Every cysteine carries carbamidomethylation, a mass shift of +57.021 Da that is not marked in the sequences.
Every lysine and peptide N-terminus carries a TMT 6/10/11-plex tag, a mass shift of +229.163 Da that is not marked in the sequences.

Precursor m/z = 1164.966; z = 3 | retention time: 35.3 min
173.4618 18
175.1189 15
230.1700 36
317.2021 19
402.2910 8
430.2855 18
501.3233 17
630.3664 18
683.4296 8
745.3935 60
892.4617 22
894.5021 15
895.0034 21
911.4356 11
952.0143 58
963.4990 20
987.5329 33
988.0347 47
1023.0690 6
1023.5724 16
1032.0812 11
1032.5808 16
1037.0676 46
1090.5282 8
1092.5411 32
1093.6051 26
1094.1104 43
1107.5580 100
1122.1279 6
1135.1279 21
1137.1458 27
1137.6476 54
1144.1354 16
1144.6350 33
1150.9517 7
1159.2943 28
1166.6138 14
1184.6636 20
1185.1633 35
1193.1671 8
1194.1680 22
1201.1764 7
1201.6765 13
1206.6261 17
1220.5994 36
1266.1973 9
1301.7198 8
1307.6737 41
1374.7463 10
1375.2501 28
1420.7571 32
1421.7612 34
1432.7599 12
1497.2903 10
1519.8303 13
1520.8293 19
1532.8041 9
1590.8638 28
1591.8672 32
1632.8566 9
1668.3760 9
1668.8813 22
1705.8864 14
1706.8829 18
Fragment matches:
175.1189 y1
911.4356 y7
1107.5580 y9
1206.6261 y10
1307.6737 y11
1420.7571 y12
1519.8303 y13
1590.8638 y14
1705.8864 y15
1032.0812 y16^2+
1137.1458 y18^2+
1201.1764 y19^2+
1374.7463 y22^2+
317.2021 b1
430.2855 b2
501.3233 b3
630.3664 b4
745.3935 b5
892.4617 b6
963.4990 b7
1092.5411 b8
1220.5994 b9
894.5021 b12^2+
952.0143 b13^2+
987.5329 b14^2+
1037.0676 b15^2+
1093.6051 b16^2+
1144.1354 b17^2+
1090.5282 y9-NH3
1023.0690 y16-H2O^2+
1023.5724 y16-NH3^2+
1135.1279 b17-H2O^2+
1184.6636 b18-H2O^2+
1185.1633 b18-NH3^2+
402.2910 a2
1159.2943 parent-NH3^3+
683.4296 int(PIKD)
230.1700 whole tag
895.0034 b12^2+ isotope
988.0347 b14^2+ isotope
1032.5808 y16^2+ isotope
1094.1104 b16^2+ isotope
1137.6476 y18^2+ isotope
1144.6350 b17^2+ isotope
1201.6765 y19^2+ isotope
1375.2501 y22^2+ isotope
1421.7612 y12 isotope
1520.8293 y13 isotope
1591.8672 y14 isotope
1706.8829 y15 isotope
Best hit: SLAEDFAEQPIKDAVITVPVFFNQAER [0.99]
Modifications: only the fixed ones | Chemical formula: C154[13C]8H252N36[15N]2O47 | Monoisotopic mass: 3491.8706 Da | Cleavages seen: 19 of 26 | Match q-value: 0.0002 | Order not shown by the fragments: P10-I11, P19-V20, F21-E26

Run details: Taxon: Homo sapiens. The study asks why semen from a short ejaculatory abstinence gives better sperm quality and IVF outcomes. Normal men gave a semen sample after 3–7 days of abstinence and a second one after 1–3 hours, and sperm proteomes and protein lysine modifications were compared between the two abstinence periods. Digestion of the proteins employed trypsin. How were the spectra acquired? On Orbitrap Fusion, using HCD.